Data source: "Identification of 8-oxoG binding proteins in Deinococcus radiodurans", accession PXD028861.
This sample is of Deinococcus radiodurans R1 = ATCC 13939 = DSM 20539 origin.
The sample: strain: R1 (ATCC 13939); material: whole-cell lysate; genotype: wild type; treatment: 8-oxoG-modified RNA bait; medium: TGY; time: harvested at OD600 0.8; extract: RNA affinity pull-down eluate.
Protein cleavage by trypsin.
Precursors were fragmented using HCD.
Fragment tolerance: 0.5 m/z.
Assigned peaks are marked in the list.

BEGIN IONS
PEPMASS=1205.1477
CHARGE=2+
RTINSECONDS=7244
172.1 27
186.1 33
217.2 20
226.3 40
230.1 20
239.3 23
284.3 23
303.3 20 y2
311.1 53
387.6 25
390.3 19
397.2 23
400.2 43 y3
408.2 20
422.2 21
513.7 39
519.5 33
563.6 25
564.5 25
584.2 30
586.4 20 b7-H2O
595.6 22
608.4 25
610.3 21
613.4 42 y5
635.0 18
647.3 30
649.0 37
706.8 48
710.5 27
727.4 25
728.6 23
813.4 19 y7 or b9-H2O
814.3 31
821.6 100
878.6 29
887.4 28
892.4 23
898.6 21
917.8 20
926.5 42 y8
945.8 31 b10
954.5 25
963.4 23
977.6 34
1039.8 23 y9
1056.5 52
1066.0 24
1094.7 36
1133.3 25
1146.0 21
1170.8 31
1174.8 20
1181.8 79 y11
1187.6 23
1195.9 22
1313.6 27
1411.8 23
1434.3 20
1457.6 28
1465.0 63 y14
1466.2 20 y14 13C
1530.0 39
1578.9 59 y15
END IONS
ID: [Gln->pyro-Glu]-QGLPAGPINNPGEAALLSIVNPQR 90%
Mods: cyclisation to pyroglutamate on the N-terminus
Chemical formula: C106H173N31O33
Error: -0.1 ppm
Bonds covered: 8 of 23
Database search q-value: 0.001
Taxon: Deinococcus radiodurans
Precursor neutral mass: 2408.281 Da
Residues the ladder does not order: Q1-N9, P11-E13, L17-I19, V20-N21, Q23-R24